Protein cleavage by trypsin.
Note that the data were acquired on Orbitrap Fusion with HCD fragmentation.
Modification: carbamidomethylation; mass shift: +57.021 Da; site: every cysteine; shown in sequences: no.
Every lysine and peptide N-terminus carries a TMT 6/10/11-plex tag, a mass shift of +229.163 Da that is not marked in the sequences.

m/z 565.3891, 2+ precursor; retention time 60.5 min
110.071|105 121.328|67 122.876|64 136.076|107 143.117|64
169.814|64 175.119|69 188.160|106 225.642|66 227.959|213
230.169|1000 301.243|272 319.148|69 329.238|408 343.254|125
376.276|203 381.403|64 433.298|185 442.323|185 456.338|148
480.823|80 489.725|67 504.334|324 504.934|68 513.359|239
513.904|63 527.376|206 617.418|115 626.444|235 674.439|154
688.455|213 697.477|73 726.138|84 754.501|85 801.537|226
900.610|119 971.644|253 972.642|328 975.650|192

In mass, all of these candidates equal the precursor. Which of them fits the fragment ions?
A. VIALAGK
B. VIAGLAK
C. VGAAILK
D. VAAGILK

Best fit: A
Matches among the b and y ions: 12 for A, 8 for B, 4 for C and 4 for D.

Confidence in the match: very high
Peak assignments: {"376.276": "y1", "433.298": "y2", "504.334": "y3", "617.418": "y4", "688.455": "y5", "801.537": "y6", "329.238": "b1", "442.323": "b2", "513.359": "b3", "626.444": "b4", "697.477": "b5", "754.501": "b6", "301.243": "a1", "230.169": "cleaved tag"}